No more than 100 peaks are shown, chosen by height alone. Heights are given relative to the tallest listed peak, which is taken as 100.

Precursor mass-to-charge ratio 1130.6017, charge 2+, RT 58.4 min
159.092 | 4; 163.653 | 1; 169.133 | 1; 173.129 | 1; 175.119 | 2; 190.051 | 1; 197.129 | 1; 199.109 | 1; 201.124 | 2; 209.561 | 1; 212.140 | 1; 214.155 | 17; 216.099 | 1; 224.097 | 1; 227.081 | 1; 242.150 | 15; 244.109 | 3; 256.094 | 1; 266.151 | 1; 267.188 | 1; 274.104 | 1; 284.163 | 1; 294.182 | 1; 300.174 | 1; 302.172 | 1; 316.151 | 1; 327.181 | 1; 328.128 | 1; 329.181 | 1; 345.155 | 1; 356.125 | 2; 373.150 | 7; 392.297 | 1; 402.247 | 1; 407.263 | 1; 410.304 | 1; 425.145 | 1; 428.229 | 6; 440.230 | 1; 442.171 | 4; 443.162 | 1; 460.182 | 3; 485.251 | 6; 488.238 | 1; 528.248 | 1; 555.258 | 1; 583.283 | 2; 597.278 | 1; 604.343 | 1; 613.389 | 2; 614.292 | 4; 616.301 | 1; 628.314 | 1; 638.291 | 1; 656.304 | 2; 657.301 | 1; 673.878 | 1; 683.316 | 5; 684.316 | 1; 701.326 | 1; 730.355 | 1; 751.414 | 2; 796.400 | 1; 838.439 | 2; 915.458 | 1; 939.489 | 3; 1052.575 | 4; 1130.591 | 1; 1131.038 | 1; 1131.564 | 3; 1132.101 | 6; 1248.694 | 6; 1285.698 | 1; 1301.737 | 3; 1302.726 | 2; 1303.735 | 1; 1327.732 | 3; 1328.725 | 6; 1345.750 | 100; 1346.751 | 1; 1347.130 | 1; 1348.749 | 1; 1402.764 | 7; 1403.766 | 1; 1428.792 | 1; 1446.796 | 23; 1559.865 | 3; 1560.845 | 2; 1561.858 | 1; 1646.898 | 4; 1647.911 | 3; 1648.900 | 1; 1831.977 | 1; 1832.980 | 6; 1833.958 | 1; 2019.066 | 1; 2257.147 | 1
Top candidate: [Carbamidomethyl]-AIWGESLTPPVLTSFTTGGLR, 0.70; alternatively other, 0.30
Identified fragments: immonium W 159.092 | int PV-CO 169.133 | int SL-CO 173.129 | y1 175.119 | int PV 197.129 | int TP 199.109 | int SL 201.124 | a2 214.155 | int TGG 216.099 | b2 242.150 | int WG 244.109 | int GES-H2O 256.094 | int GES 274.104 | int SLT-H2O 284.163 | int PPV 294.182 | int SLT 302.172 | int TGGL 329.181 | int WGE 373.150 | y4 402.247 | int PPVL 407.263 | b3 428.229 | int WGES 460.182 | b4 485.251 | y6 604.343 | b5 614.292 | b6-H2O 683.316 | b6-H2O isotope 684.316 | b6 701.326 | y7 751.414 | b7-H2O 796.400 | y8 838.439 | b8 915.458 | y9 939.489 | y10 1052.575 | y12 1248.694 | y13-H2O 1327.732 | y13-NH3 1328.725 | y13 1345.750 | y13 isotope 1346.751 | y14-H2O 1428.792 | y14 1446.796 | y15 1559.865 | y16 1646.898 | y16 isotope 1647.911 | y18 1832.980 | y19 2019.066

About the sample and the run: Sample: Mus musculus. Conditions of this sample: strain: C57BL/6; material: knee joint cartilage; health: osteoarthritis (anterior cruciate ligament transection). Proteolytic enzyme: trypsin. MS used: Q Exactive HF.